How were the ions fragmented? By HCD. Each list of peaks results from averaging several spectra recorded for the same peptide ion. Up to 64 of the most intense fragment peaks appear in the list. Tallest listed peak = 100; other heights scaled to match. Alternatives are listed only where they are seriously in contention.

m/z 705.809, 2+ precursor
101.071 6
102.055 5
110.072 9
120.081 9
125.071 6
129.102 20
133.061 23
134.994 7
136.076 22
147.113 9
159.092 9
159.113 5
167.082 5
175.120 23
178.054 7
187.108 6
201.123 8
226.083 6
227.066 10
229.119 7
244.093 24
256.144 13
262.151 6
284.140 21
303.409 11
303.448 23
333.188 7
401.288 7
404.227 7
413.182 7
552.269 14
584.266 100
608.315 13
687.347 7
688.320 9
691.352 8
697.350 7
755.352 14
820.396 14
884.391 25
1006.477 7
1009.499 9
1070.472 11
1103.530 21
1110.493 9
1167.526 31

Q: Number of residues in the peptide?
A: It has 12 residues.

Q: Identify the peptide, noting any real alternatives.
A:
- DQPWEM(ox)GFAASR	0.99

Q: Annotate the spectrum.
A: 101.07 is imm(Q); 102.06 is imm(E); 120.08 is imm(F); 159.09 is imm(W); 175.12 is y1; 226.08 is b2-18; 227.07 is b2-17; 244.09 is b2; 256.14 is internal PW-28; 262.15 is y2; 284.14 is internal PW; 333.19 is y3; 404.23 is y4; 413.18 is internal PWE; 552.27 is y10-64^2+; 584.27 is y10^2+; 608.32 is y6; 691.35 is y7-64; 755.35 is y7; 820.40 is y8-64; 884.39 is y8; 1006.48 is y9-64; 1070.47 is y9; 1103.53 is y10-64; 1167.53 is y10